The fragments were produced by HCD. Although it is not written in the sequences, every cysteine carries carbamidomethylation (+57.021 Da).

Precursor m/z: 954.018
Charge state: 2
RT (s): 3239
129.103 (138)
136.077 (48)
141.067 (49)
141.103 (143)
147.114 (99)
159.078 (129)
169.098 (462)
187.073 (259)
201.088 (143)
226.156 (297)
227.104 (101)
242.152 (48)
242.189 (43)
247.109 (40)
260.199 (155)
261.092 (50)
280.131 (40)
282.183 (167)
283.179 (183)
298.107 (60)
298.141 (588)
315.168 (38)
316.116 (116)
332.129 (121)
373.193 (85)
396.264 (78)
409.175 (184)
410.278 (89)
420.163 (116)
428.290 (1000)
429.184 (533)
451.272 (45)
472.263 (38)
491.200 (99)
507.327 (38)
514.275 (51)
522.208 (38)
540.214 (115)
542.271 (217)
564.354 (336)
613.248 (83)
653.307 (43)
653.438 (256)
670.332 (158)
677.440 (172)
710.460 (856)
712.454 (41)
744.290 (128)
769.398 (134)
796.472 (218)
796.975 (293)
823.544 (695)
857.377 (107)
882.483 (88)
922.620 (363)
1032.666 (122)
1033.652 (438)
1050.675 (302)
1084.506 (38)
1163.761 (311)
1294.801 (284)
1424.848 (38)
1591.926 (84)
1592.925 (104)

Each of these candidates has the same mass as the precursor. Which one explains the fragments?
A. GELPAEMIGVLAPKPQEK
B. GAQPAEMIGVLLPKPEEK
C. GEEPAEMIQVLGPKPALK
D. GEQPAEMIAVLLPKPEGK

GEEPAEMIQVLGPKPALK, option C. Totals of matched b and y ions: 2 for A, 1 for B, 18 for C and 3 for D.

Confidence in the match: highly likely, 90%
Fragment matches:
* 129.103 = y1-H2O
* 141.103 = internal PA-CO
* 147.114 = y1
* 159.078 = a2
* 169.098 = internal PA
* 187.073 = b2
* 201.088 = internal AE
* 226.156 = internal PK
* 227.104 = internal EP
* 242.152 = internal IQ
* 242.189 = y2-H2O
* 260.199 = y2
* 261.092 = internal EM
* 280.131 = internal EPA-H2O
* 282.183 = internal PAL
* 283.179 = internal GPK
* 298.107 = b3-H2O
* 298.141 = internal EPA
* 316.116 = b3
* 332.129 = internal AEM
* 373.193 = internal MIQ
* 396.264 = internal LGPK
* 410.278 = y4-H2O
* 428.290 = y4
* 429.184 = internal PAEM
* 472.263 = internal MIQV
* 542.271 = internal PAEMI
* 613.248 = b6
* 653.438 = y6
* 670.332 = internal PAEMIQ
* 710.460 = y7
* 744.290 = b7
* 796.472 = y15++
* 796.975 = y15++ 13C
* 823.544 = y8
* 857.377 = b8
* 922.620 = y9
* 1033.652 = y10-NH3
* 1050.675 = y10
* 1084.506 = b10
* 1163.761 = y11
* 1294.801 = y12
* 1591.926 = y15
* 1592.925 = y15 13C